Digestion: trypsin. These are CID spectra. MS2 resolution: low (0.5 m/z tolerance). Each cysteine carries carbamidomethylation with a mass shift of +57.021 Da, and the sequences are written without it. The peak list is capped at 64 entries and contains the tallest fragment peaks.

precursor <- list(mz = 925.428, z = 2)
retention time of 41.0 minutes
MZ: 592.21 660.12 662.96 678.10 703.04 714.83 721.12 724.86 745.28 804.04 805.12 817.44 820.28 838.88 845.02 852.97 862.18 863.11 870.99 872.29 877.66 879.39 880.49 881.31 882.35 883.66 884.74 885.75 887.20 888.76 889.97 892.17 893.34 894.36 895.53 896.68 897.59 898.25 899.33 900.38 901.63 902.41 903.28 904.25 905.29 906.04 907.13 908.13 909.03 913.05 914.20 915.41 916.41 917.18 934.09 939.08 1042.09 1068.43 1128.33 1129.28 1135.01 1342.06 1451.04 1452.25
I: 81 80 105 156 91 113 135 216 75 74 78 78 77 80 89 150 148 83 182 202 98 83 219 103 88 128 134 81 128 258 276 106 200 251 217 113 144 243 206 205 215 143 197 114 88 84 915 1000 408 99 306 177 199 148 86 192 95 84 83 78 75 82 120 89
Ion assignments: 592.21 y5 | 820.28 y7 | 724.86 y12^2 | 838.88 y14^2 | 660.12 b5
Potential peptides:
1. (ac)-MVEEEQKNVEEQTSK (prob. 90%)
PTMs: acetylation on the N-terminus
Molecular formula: C75H124N20O32S
Monoisotopic mass: 1848.8411 Da
Cleavages seen: 5 of 14
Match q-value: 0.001
Neutral mass: 1848.841 Da
Residues whose order the peaks leave open: V2-E3, Q6-N8, V9-E10, E11-K15